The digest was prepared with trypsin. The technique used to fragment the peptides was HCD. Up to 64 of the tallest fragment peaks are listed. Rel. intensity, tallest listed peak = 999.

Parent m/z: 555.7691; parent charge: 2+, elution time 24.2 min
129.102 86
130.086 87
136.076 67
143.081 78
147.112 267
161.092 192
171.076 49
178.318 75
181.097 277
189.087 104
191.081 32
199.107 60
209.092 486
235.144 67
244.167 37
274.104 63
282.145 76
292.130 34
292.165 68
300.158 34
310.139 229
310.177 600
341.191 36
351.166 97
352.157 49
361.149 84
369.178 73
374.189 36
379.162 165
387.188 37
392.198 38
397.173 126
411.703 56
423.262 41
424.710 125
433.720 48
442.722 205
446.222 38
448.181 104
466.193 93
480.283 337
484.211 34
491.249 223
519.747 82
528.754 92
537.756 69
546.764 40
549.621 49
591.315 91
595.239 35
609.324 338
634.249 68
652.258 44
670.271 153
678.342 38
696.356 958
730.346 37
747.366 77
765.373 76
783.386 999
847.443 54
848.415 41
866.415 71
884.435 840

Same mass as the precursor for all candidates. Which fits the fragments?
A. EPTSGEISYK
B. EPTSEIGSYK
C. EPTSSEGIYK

EPTSSEGIYK (C).

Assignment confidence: very high
Marked peaks: y(7) (783.39), y(6) (696.36), y(8) (884.44), y(2) (310.18), b(2)-H2O (209.09), y(5) (609.32), y(4) (480.28), y(1) (147.11), b(3)-H2O (310.14), y(9)(2+) (491.25), y(8)(2+) (442.72), internal-TS-CO (161.09), b(7)-H2O (670.27), b(4)-H2O (397.17), internal-TS (189.09), y(5)-H2O (591.32), y(1)-NH3 (130.09), y(1)-H2O (129.10), y(7)-H2O (765.37), y(2)-H2O (292.17), imm Y (136.08), internal-SEG (274.10), a(2) (199.11), internal-TS-H2O (171.08), y(8)-H2O(2+) (433.72), y(3) (423.26), prec-H2O(2+) (546.76), y(6)-H2O (678.34), y(7)(2+) (392.20), internal-SEGI (387.19), a(3) (300.16)